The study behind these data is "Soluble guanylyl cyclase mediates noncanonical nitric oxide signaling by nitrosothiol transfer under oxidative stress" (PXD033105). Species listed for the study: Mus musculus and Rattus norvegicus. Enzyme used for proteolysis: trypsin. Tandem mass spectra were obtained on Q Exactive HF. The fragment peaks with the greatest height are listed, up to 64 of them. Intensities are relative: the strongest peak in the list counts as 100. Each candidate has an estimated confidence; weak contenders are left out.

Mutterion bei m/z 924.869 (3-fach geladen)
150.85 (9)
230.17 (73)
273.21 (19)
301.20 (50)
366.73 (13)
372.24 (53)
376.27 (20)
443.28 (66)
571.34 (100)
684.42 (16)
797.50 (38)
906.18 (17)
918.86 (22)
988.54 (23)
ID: (+229.16)-AAAQLLQSQAQQSGAQQTK(+229.16)K(+229.16)
Confidence: probable
Mods: a TMT 6/10/11-plex tag on the N-terminus, a TMT 6/10/11-plex tag on K19 and a TMT 6/10/11-plex tag on K20
Molecular formula: C110[13C]12H209N32[15N]3O37
Bond coverage: 7 of 19
Protein match: Septin-11 (Septin11, Q8C1B7)
Residues: 400-419
Organism: Mus musculus
Precursor neutral mass: 2771.585 Da
Order taken from the database: Q7-K19
Annotation: y1 +K(+229.16) 376.27, y14++ 988.54, b1 +(+229.16)-A 301.20, b2 +A 372.24, b3 +A 443.28, b4 +Q 571.34, b5 +L 684.42, b6 +L 797.50, a1 273.21, parent-H2O+++ 918.86, whole tag 230.17